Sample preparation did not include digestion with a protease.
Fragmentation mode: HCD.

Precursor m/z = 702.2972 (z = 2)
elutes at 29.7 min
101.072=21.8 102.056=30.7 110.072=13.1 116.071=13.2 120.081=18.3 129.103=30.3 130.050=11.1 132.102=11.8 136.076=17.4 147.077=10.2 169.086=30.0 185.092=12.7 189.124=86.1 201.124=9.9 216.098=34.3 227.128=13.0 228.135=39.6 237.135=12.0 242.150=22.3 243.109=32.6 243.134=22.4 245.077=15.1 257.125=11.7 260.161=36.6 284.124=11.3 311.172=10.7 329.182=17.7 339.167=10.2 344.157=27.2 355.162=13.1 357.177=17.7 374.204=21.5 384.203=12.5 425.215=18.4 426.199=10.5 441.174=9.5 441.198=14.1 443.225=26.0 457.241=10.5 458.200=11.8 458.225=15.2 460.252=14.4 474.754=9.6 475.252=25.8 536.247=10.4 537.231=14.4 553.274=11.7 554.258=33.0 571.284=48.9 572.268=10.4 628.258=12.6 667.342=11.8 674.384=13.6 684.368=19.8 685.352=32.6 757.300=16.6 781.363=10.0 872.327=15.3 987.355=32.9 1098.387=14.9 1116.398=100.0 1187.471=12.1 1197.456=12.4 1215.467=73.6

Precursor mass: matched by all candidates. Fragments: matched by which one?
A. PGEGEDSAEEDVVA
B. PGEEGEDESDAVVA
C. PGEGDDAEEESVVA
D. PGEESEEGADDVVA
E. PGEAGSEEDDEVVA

Selected: E, PGEAGSEEDDEVVA.

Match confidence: 99%
Fragment assignments: {"1116.398": "b11", "189.124": "y2", "1215.467": "b12", "216.098": "internal-AGS", "987.355": "b10", "102.056": "immonium E", "757.300": "b8", "872.327": "b9", "1098.387": "b11-H2O", "355.162": "b4", "628.258": "b7", "1197.456": "b12-H2O", "1187.471": "a12", "284.124": "b3"}